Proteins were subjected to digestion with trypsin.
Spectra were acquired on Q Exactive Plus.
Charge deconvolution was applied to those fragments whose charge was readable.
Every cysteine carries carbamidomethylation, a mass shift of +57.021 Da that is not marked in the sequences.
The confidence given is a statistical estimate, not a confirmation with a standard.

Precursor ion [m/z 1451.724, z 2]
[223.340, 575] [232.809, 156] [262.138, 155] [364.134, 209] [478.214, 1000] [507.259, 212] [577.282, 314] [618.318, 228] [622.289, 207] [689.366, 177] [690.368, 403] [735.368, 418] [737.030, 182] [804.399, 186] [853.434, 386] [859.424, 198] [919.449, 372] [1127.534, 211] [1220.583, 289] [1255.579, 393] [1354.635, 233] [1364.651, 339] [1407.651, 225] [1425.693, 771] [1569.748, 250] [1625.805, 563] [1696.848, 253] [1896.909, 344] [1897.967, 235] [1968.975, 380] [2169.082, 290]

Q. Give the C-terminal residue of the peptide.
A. The residue is lysine (K).

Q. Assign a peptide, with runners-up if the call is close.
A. SYKQDISLAEAASLAVECIYLVSEDK
Reliability: 0.99

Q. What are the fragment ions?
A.
262.14	y2+
478.21	y4+
507.26	b4+
577.28	y5+
622.29	b5+
690.37	y6+
735.37	b6+
804.40	b7-H2O+
853.43	y7+
1255.58	y10+
1354.64	y11+
1364.65	b13+
1425.69	y12+
1625.81	y14+
1696.85	y15+
1896.91	y17+

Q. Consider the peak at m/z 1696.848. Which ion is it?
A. The signal at m/z 1696.848 is annotated y15+: the last 15 residues (ASLAVECIYLVSEDK), charge 1+.

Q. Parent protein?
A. Proteasome subunit alpha (psmA1, A0A060HMB0), residues 178 to 203.

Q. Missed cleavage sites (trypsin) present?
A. Total missed: 1 (after K3).